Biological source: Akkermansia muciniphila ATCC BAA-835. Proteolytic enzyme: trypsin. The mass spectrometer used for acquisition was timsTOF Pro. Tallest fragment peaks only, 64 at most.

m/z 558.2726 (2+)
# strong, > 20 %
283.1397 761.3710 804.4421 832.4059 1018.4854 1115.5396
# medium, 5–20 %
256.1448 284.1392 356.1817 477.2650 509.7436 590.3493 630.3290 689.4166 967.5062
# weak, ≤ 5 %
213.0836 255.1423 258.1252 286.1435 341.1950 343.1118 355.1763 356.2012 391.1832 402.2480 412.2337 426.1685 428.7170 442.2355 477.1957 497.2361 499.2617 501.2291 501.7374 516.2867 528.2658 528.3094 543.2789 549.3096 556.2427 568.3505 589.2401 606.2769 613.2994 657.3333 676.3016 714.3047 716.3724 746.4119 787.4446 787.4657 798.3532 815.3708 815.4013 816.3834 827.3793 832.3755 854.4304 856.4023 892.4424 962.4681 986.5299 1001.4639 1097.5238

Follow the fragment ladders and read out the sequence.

With a charge of 2+, the precursor at m/z 558.2726 amounts to 1114.531 Da as a neutral molecule.

Take water plus a proton (19.018) as the start and read the y series from the C-terminus:
y ion 402.2480: +383.2302 = unidentified residues
y ion 516.2867: +114.0387 = N
y ion 630.3290: +114.0423 = N
y ion 761.3710: +131.0420 = M
y ion 832.4059: +71.0349 = A
y ion 1018.4854: +186.0795 = W
Beyond the last y ion, up to the whole peptide (MH+): 97.05 = P

b ions: N-terminus first, starting mass one proton (1.007):
b2 284.1392: +283.1319 = a gap, perhaps P + W
b3 355.1763: +71.0371 = A
b ion 714.3047: +359.1284 = unidentified residues
b ion 827.3793: +113.0746 = L/I
From the final b ion to the whole peptide (MH+ minus water): 270.15 = a gap, perhaps N + R

These singly charged ions give only part of the sequence: PWAMNNL[gap 270.15]. L = Leu or Ile.

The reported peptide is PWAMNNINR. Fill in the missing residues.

270.15: NR, 270.144 by calculation
Peptide mass: 1114.534 Da (calculated).

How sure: 99%
Labelled peaks:
mz,ion
402.2480,y3
516.2867,y4
630.3290,y5
761.3710,y6
832.4059,y7
1018.4854,y8
509.7436,y8^2
284.1392,b2
355.1763,b3
714.3047,b6
827.3793,b7
499.2617,y4-NH3
613.2994,y5-NH3
815.3708,y7-NH3
1001.4639,y8-NH3
501.2291,y8-NH3^2
256.1448,a2
1115.5396,p
258.1252,WA internal